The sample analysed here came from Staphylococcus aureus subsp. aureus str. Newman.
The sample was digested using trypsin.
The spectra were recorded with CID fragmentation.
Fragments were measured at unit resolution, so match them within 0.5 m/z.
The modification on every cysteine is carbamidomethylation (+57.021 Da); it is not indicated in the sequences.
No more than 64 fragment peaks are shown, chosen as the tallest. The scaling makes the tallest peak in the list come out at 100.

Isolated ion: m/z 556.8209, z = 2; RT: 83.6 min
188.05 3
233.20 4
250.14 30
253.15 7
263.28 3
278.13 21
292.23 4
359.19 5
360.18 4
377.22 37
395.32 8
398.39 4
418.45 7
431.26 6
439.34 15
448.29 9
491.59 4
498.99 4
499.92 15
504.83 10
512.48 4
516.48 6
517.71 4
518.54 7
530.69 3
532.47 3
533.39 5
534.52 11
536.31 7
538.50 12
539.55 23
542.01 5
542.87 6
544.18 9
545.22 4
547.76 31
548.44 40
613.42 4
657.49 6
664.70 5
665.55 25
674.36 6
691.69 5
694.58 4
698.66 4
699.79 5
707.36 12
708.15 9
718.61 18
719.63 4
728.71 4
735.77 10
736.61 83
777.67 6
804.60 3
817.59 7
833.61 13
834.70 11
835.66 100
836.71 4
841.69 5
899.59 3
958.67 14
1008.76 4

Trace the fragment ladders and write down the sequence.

The neutral mass is 1111.627 Da for the 2+ precursor at m/z 556.8209.

We read the y series from the C-terminus, starting from water plus a proton (19.018):
y2 292.23: +273.21 = a mass that would fit C(+57.02) + L/I, or S + W
y3 439.34: +147.11 = F
y5 665.55: +226.21 = a mass that would fit E + P, or L/I + L/I
y6 736.61: +71.06 = A
y7 835.66: +99.05 = V
The last y ion falls 276.97 short of MH+, which corresponds to a mass that would fit N + Y

b series, read from the N-terminus, beginning at a proton (1.007):
b2 278.13: +277.12 = a mass that would fit N + Y
b3 377.22: +99.09 = V
b4 448.29: +71.07 = A
b ion 958.67: +510.38 = an unassigned stretch
Last b ion to whole peptide (MH+, less water): 135.95 = an unassigned stretch

Given the precursor mass, the b ion at 958.67 and the y ion at 292.23 break bonds that are 137.26 apart: H

Reading, N- to C-terminus: [277.12]VA[226.21]FH[135.95] (unresolved stretches are given as masses).

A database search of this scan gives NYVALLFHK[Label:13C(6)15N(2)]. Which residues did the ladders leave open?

277.12: NY, 277.106 by calculation
226.21: LL, 226.168 by calculation
135.95: K[Label:13C(6)15N(2)], 136.109 by calculation
Its calculated mass is 1111.627 Da, and the precursor gives 1111.627.

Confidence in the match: almost certain
Annotated peaks: 835.66 y7, 736.61 y6, 377.22 b3, 547.76 precursor-H2O++, 250.14 a2, 665.55 y5, 278.13 b2, 439.34 y3, 499.92 y8++, 958.67 b8, 448.29 b4, 418.45 y7++, 817.59 y7-H2O, 657.49 b6-NH3, 431.26 b4-NH3, 359.19 b3-H2O, 533.39 a5, 292.23 y2, 836.71 y7 M+1, 804.60 b7-NH3